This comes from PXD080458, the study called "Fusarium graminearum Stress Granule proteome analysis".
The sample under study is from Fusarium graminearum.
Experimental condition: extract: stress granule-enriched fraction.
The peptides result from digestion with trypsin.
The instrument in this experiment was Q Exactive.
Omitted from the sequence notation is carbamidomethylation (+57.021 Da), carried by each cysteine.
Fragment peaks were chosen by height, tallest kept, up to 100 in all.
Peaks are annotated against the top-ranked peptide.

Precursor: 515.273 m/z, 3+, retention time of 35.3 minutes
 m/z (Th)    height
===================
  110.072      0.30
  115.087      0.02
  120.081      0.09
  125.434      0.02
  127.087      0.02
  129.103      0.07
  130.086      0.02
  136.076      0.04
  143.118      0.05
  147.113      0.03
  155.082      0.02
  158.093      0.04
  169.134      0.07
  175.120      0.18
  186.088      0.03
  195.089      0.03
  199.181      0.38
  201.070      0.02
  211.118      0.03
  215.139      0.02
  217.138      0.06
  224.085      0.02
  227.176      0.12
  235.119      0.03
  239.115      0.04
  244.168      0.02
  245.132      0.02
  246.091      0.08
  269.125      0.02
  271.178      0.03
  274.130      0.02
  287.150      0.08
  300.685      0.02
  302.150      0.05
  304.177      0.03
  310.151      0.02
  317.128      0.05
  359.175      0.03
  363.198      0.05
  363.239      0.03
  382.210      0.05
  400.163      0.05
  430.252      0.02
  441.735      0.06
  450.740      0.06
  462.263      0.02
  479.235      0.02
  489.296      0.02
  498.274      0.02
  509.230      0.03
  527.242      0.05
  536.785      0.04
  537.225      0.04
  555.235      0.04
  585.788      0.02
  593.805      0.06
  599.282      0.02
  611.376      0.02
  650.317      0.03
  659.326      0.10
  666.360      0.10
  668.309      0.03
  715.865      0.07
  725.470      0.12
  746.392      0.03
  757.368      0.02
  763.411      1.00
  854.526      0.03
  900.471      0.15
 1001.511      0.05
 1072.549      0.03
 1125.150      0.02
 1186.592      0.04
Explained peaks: 110.072 -> imm H, 120.081 -> imm F, 127.087 -> PG-CO internal, 155.082 -> PG internal, 158.093 -> y1-NH3, 175.120 -> y1, 186.088 -> NA internal, 199.181 -> a2, 211.118 -> TH-CO internal, 217.138 -> LM-CO internal, 227.176 -> b2, 235.119 -> HP internal, 239.115 -> TH internal, 245.132 -> LM internal, 246.091 -> MN internal, 302.150 -> PGF internal, 310.151 -> ATH internal, 317.128 -> MNA internal, 359.175 -> LMN internal, 363.198 -> y3, 382.210 -> y7++, 441.735 -> y8-H2O++, 450.740 -> y8++, 462.263 -> y4, 536.785 -> y10++, 593.805 -> y11++, 650.317 -> y12-H2O++, 659.326 -> y12++, 666.360 -> y6, 715.865 -> y13++, 746.392 -> y7-NH3, 763.411 -> y7, 900.471 -> y8, 1001.511 -> y9, 1072.549 -> y10, 1186.592 -> y11
Plausible peptides: {"ILMNATHPGFVSTR": "99%"}
Modifications: none
Elemental formula: C68H110N20O19S
Calculated mass: 1542.7977 Da
Bond coverage: 11 of 13
Species: Gibberella zeae
Neutral mass: 1542.797 Da